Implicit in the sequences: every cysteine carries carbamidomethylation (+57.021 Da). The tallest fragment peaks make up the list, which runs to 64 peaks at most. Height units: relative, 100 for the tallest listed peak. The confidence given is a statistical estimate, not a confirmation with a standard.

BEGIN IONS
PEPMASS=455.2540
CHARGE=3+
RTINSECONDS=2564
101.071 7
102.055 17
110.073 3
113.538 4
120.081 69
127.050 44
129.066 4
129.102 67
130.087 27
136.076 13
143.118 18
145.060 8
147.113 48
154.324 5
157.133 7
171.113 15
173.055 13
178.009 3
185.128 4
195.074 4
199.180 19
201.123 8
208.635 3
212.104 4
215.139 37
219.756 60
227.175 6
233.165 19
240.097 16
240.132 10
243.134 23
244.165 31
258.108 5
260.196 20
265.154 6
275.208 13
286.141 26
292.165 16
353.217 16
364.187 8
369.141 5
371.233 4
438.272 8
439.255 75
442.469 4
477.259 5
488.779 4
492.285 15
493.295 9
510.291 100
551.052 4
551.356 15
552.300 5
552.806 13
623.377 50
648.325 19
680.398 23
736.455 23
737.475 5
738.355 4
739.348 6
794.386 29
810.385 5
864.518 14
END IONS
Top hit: LEQEAIELYKK, 0.99
Formula: C62H102N14O20
Theoretical neutral mass: 1362.7395 Da
Backbone bonds with an ion: 7 of 10
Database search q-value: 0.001
From protein: Protein Obscurin (Obsc, A8DYP0)
Protein's organism: Drosophila melanogaster
Measured neutral mass: 1362.740 Da
Residues whose order the peaks leave open: L1-E2, Q3-E4, A5-I6
What each peak is: 147.113 -> y1, 275.208 -> y2, 438.272 -> y3, 551.356 -> y4, 680.398 -> y5, 864.518 -> y7, 243.134 -> b2, 129.102 -> y1-H2O, 130.087 -> y1-NH3, 552.806 -> y9-NH3^2+, 215.139 -> a2, 101.071 -> Q immonium, 102.055 -> E immonium, 136.076 -> Y immonium

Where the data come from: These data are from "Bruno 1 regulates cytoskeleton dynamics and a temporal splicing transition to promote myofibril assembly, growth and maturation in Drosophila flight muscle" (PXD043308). The origin of the sample is Drosophila melanogaster. The sample: material: flight muscle. Digested with trypsin. Acquisition: HCD on Q Exactive HF.